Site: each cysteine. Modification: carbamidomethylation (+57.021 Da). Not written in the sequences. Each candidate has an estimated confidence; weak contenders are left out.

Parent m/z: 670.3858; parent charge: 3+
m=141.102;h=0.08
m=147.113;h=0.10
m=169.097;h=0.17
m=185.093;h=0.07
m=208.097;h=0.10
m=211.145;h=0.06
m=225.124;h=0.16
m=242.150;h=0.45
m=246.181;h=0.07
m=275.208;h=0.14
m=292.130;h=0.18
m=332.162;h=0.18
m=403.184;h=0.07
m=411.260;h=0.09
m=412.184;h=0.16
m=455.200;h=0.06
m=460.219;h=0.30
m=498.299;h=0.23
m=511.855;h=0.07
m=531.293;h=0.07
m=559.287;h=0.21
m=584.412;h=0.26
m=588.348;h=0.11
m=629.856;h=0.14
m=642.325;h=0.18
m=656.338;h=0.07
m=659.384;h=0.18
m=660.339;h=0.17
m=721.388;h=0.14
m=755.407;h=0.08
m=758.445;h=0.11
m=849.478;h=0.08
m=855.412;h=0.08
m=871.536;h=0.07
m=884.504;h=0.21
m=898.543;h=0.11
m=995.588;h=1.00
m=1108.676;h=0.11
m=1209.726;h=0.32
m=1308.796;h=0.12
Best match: LQPAYQVTLPGQEPIVKK, probability 99%
PTMs: none | Precursor mass error: -0.1 ppm | Bonds covered: 9 of 17 | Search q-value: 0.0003 | From protein: Eukaryotic translation initiation factor 2D (EIF2D, P41214) | Residues: 468-485 | Residues the ladder does not order: L1-Q2, P3-Q6, G11-E13, P14-V16
Assigned peaks: 995.588: y9, 242.150: b2, 1209.726: y11, 460.219: int(QPAY), 584.412: y5, 498.299: y9++, 559.287: int(PAYQV), 884.504: y16++, 332.162: int(PAY), 292.130: int(YQ), 169.097: int(PA), 660.339: int(PAYQVT), 412.184: int(PGQE), 225.124: b2-NH3, 275.208: y2, 1308.796: y12, 898.543: y8, 1108.676: y10, 147.113: y1, 411.260: int(VTLP), 141.102: int(PA-CO), 211.145: int(LP)

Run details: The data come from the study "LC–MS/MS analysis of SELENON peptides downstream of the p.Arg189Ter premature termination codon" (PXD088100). Sample origin: Homo sapiens. The sample: strain: HEK293; material: cultured cells; genotype: expressing SELENON R189* nonsense variant (FLAG-tagged); treatment: sodium selenite; dose: 1 µM; extract: FLAG immunoprecipitation, gel-separated. Cleaved with trypsin. Instrument and fragmentation method: Q Exactive, HCD.